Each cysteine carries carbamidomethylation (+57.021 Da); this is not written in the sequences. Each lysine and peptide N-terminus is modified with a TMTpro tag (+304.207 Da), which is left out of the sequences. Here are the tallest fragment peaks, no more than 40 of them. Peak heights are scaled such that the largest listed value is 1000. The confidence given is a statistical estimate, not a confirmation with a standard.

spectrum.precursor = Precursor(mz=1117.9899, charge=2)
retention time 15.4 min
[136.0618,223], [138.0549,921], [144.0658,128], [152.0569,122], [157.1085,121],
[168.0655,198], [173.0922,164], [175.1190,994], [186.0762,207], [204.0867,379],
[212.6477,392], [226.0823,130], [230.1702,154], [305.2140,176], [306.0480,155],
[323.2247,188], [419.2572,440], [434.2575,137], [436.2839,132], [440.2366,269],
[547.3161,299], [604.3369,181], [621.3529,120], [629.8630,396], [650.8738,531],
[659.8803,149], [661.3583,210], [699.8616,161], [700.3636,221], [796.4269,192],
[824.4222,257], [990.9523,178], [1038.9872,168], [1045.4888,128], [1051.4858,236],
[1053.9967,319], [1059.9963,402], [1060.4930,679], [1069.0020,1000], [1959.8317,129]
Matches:
- NQGGYGGSSSSSSYGS[+79.9663]GRR [35%]
- NQGGYGGSSSSSS[+79.9663]YGSGRR [15%]
- NQGGYGGSSSSS[+79.9663]SYGSGRR [10%]
- NQGGYGGSSSS[+79.9663]SSYGSGRR [10%]
- anything else [30%]
Same sequence; the site is what is uncertain.
Peak labels (top candidate): 157.1085: y1-H2O | 175.1190: y1 | 305.2140: tag ion | 419.2572: b1 | 547.3161: b2 | 604.3369: b3 | 661.3583: b4 | 796.4269: a5 | 824.4222: b5 | 1069.0020: precursor-H3PO4^2+

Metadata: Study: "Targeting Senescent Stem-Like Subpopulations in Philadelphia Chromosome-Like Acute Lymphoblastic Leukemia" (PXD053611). The sample material stems from Mus musculus. The protease used was trypsin. Data were collected with HCD fragmentation on Q Exactive HF.